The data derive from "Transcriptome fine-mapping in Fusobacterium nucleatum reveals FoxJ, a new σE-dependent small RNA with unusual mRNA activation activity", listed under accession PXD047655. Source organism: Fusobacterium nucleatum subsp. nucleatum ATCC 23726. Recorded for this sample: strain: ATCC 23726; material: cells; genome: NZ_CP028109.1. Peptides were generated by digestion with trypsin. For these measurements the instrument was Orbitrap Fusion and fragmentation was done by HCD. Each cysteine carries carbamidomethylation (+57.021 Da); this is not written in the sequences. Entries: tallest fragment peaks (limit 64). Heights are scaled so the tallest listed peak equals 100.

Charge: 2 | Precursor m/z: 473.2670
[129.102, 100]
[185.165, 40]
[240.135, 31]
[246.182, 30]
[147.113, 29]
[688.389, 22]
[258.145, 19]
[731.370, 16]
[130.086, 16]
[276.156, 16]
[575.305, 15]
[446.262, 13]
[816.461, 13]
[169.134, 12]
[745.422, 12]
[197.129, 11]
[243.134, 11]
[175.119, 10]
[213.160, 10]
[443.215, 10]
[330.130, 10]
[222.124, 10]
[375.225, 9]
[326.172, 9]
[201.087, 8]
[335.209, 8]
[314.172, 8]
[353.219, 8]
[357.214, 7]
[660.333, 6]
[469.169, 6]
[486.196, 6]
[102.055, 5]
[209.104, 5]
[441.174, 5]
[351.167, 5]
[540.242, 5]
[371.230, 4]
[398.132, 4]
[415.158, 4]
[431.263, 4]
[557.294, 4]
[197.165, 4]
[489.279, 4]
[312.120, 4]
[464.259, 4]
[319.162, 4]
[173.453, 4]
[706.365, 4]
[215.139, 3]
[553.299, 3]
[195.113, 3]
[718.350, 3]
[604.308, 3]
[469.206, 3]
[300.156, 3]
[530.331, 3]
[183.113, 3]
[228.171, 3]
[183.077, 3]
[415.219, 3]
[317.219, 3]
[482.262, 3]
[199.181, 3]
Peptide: EKLEAEVK, probability 99%
Theoretical neutral mass: 944.5179 Da; Precursor mass error: +1.7 ppm; Intensity explained: 55%; Measured neutral mass: 944.519 Da; Order taken from the database: E1-K2
Matched peaks:
[129.102, 100] y_1-H2O
[185.165, 40] none
[240.135, 31] b_2-H2O
[246.182, 30] y_2
[147.113, 29] y_1
[688.389, 22] y_6
[258.145, 19] b_2
[731.370, 16] none
[130.086, 16] y_1-NH3
[276.156, 16] none
[575.305, 15] y_5
[446.262, 13] y_4
[816.461, 13] none
[169.134, 12] none
[745.422, 12] none
[197.129, 11] none
[243.134, 11] none
[175.119, 10] none
[213.160, 10] none
[443.215, 10] internal LEAE
[330.130, 10] internal EAE
[222.124, 10] none
[375.225, 9] y_3
[326.172, 9] none
[201.087, 8] none
[335.209, 8] none
[314.172, 8] internal LEA
[353.219, 8] b_3-H2O
[357.214, 7] y_3-H2O
[660.333, 6] none
[469.169, 6] none
[486.196, 6] none
[102.055, 5] a_1
[209.104, 5] none
[441.174, 5] none
[351.167, 5] none
[540.242, 5] none
[371.230, 4] b_3
[398.132, 4] none
[415.158, 4] none
[431.263, 4] none
[557.294, 4] y_5-H2O
[197.165, 4] none
[489.279, 4] none
[312.120, 4] internal EAE-H2O
[464.259, 4] precursor-H2O^2+
[319.162, 4] none
[173.453, 4] none
[706.365, 4] none
[215.139, 3] none
[553.299, 3] b_5-H2O
[195.113, 3] none
[718.350, 3] none
[604.308, 3] none
[469.206, 3] none
[300.156, 3] internal AEV
[530.331, 3] none
[183.113, 3] none
[228.171, 3] y_2-H2O
[183.077, 3] none
[415.219, 3] none
[317.219, 3] none
[482.262, 3] b_4-H2O
[199.181, 3] none